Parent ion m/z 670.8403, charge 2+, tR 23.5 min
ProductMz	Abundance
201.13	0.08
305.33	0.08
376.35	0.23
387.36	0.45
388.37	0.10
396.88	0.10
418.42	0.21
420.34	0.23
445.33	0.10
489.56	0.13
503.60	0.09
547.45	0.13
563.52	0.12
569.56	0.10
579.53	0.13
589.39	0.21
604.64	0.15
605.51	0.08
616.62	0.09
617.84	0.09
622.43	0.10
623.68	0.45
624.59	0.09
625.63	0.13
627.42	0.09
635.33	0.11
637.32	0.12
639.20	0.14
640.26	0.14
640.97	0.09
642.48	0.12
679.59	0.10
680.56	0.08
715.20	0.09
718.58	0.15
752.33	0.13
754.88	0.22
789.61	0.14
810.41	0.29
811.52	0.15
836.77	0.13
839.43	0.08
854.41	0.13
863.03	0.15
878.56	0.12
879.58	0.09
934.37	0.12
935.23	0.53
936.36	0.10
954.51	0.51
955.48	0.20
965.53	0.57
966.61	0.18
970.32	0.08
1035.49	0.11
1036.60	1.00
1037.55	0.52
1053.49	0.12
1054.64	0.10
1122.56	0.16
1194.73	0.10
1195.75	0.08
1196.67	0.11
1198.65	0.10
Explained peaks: 376.35 = b(1), 387.36 = y(3), 388.37 = y(3) iso1, 445.33 = b(2)-H2O, 589.39 = y(5), 718.58 = y(6), 752.33 = b(4), 839.43 = b(5), 878.56 = y(7), 954.51 = b(6), 955.48 = b(6) iso1, 965.53 = y(8), 966.61 = y(8) iso1, 1035.49 = b(7)-H2O, 1053.49 = b(7), 1054.64 = b(7) iso1
Call: [iTRAQ8plex]-ASC[Carbamidomethyl]ESDVLR
Probability correct: 99%
Molecular formula: C47[13C]7H93N16[15N]O20S; Calculated mass: 1339.6709 Da; Error: -3.6 ppm; Bond coverage: 7 of 8; Protein: Insulin-like growth factor 1 receptor (Igf1r, P24062); Location: 487-495; Precursor neutral mass: 1339.666 Da; Residues the ladder does not order: L8-R9

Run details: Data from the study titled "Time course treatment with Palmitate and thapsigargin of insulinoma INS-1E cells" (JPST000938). The sample was prepared from Rattus rattus. The protease used was trypsin. The spectra come from LTQ Orbitrap Velos, and fragmentation was by CID. Fragment m/z values are accurate only to about 0.5.